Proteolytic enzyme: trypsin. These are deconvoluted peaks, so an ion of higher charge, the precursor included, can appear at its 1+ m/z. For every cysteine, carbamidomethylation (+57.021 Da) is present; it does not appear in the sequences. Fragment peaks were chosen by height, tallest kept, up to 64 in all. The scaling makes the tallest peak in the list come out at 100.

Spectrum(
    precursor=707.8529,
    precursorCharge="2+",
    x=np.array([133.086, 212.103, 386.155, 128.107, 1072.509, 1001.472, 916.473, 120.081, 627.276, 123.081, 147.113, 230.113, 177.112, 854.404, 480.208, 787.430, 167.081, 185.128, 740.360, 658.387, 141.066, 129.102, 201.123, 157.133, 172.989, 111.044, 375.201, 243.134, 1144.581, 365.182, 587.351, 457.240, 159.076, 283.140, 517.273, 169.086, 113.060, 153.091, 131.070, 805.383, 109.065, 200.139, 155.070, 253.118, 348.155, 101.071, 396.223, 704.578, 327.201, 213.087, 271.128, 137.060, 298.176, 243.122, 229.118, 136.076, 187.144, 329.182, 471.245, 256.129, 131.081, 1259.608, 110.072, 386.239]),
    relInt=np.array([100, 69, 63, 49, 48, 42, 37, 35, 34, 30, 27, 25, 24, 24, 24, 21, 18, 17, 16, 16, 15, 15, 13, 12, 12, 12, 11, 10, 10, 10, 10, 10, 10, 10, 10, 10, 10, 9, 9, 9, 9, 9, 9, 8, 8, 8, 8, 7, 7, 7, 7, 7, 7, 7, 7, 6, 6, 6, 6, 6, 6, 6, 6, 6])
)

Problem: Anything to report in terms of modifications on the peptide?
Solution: Yes. To report: dioxidation on W11.

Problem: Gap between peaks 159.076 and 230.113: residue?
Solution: Observed 71.037, residue mass 71.037, matched to alanine (A).

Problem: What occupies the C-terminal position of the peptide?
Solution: The residue is lysine (K).

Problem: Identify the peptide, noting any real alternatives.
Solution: GTALAFNLFDW(diox)K (high)

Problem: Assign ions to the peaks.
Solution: y1 +K at 147.113 | y2 +W(diox) at 365.182 | y3 +D at 480.208 | y4 +F at 627.276 | y5 +L at 740.360 | y6 +N at 854.404 | y7 +F at 1001.472 | y8 +A at 1072.509 | b2 +GT at 159.076 | b3 +A at 230.113 | y1-H2O at 129.102 | y2-NH3 at 348.155 | b2-H2O at 141.066 | b3-H2O at 212.103 | b5-H2O at 396.223 | a2 at 131.081 | int. FNL at 375.201 | immonium F at 120.081

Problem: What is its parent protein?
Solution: Molybdenum cofactor sulfurase-like (LOC104229177, A0A1U7WZK9, Nicotiana sylvestris), residues 513 to 524; the same sequence is also encoded elsewhere (other genes: 2).

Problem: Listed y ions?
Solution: y1, y2, y3, y4, y5, y6, y7 and y8.

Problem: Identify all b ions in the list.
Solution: b2 and b3.

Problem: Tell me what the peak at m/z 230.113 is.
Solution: m/z 230.113 is b3: the first 3 residues (GTA), charge 1+.